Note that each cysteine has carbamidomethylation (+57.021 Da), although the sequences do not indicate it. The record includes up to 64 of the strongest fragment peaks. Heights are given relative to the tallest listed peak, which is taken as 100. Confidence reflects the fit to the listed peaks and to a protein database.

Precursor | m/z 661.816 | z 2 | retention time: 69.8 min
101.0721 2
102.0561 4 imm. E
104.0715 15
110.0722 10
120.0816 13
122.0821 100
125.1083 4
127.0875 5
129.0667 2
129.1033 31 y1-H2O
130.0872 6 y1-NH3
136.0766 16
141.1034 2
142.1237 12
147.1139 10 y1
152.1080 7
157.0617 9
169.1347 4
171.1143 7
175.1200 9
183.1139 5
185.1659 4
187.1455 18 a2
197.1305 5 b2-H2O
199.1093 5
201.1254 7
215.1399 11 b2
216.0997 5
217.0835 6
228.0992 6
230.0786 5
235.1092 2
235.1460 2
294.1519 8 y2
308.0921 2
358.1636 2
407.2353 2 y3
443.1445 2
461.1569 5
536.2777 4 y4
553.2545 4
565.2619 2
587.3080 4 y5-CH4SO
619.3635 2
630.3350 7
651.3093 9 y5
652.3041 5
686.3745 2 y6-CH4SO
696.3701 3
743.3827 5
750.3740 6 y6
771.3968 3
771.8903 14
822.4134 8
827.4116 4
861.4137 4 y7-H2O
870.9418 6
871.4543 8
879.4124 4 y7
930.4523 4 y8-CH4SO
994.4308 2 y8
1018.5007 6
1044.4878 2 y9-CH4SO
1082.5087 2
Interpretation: LTNDEVDEIM(ox)K
Estimated confidence: 99%
Molecular formula: C54H91N13O23S
Calculated monoisotopic mass: 1321.6071 Da
Intensity explained: 28%
Bond coverage: 9 of 10
Observed mass: 1321.617 Da
Order not shown by the fragments: L1-T2

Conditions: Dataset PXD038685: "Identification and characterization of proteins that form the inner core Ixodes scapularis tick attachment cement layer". Species in the dataset: Ixodes scapularis and Oryctolagus cuniculus. Sample conditions: extract: urea protein extract, trypsin digest. Digestion protease: trypsin. The spectra were recorded on Q Exactive HF.